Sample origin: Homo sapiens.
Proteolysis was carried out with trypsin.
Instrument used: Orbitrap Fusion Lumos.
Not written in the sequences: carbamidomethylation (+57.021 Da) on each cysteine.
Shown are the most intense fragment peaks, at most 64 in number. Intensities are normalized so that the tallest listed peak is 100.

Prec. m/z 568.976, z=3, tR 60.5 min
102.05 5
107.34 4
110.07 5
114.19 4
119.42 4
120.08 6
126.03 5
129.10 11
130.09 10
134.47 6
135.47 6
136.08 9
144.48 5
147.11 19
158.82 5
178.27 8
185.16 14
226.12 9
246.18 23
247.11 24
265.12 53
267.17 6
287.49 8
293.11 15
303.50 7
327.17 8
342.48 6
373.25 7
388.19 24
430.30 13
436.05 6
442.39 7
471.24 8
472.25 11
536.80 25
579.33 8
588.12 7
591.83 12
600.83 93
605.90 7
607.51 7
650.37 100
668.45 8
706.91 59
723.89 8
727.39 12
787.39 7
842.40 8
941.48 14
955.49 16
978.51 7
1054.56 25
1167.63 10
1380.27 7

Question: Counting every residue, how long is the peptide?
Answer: Residue count: 14.

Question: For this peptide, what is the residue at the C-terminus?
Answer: K (lysine).

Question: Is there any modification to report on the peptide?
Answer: No.

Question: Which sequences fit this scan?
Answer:
- EYLVQRVEEEALVK (almost certain, 99%)

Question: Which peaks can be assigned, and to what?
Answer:
650.37	y11²⁺
600.83	y10²⁺
706.91	y12²⁺
265.12	a2
536.80	y9²⁺
388.19	b3-H2O
246.18	y2
147.11	y1
293.11	b2
430.30	y4
591.83	y10-H2O²⁺
129.10	y1-H2O
130.09	y1-NH3
136.08	Y immonium
102.05	a1